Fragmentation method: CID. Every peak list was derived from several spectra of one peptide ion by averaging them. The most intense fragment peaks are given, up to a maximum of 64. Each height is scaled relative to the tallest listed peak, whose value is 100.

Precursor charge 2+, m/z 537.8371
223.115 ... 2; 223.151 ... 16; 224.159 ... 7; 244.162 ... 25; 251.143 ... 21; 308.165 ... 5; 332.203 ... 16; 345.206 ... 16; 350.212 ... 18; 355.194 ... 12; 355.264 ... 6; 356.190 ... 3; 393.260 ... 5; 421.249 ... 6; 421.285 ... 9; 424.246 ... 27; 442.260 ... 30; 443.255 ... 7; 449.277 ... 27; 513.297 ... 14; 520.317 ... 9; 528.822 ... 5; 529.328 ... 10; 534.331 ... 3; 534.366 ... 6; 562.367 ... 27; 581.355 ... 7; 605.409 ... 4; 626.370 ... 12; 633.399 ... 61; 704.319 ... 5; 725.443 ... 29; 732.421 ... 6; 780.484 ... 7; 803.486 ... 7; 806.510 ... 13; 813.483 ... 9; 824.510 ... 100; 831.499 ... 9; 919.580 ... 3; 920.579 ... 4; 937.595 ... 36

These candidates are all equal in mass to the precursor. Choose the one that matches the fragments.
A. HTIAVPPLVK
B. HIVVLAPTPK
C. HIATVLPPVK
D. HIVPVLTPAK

Answer: B
b and y ions matched: 1 for A, 14 for B, 4 for C and 6 for D.

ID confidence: near certain
Annotation: 244.162: y2 | 345.206: y3 | 442.260: y4 | 513.297: y5 | 626.370: y6 | 725.443: y7 | 824.510: y8 | 937.595: y9 | 251.143: b2 | 350.212: b3 | 449.277: b4 | 562.367: b5 | 633.399: b6 | 831.499: b8 | 424.246: y4-H2O | 806.510: y8-H2O | 919.580: y9-H2O | 920.579: y9-NH3 | 332.203: b3-H2O | 813.483: b8-H2O | 223.151: a2 | 421.285: a4 | 534.366: a5 | 605.409: a6 | 528.822: precursor-H2O++